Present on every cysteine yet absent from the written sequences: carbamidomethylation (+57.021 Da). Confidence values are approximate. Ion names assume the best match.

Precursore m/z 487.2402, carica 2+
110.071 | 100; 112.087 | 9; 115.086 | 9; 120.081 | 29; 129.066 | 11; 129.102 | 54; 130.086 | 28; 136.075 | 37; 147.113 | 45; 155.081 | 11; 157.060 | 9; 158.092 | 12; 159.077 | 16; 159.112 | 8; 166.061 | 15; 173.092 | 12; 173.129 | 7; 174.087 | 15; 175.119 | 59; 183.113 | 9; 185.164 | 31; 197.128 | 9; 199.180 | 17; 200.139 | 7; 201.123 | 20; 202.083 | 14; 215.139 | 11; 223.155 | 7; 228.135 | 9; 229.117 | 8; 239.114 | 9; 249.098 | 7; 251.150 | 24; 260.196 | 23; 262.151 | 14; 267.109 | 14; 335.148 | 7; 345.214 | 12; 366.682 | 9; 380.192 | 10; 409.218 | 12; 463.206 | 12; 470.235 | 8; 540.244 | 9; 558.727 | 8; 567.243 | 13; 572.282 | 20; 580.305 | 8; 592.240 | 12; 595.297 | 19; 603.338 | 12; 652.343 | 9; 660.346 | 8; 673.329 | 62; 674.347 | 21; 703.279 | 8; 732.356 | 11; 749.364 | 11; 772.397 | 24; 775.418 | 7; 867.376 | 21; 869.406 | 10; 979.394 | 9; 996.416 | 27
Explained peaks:
y(1) +R 175.119
y(3) +SF 409.218
y(4) +Y 572.282
y(5) +T 673.329
y(6) +V 772.397
b(2) +NS 202.083
y(1)-NH3 158.092
a(2) 174.087
imm R-NH3 112.087
imm F 120.081
imm Y 136.075
Sequences that fit:
1) NSVTYSFR - confident
Modified residues: none | Formula: C43H64N12O14 | Matched intensity: 26% | Cleavages seen: 5 of 7 | Order taken from the database: N1-S2, S6-F7

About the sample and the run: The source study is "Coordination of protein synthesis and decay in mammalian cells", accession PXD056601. Material from Mus musculus was analysed. Digestion protease: trypsin. Setup: Orbitrap Exploris 480, HCD.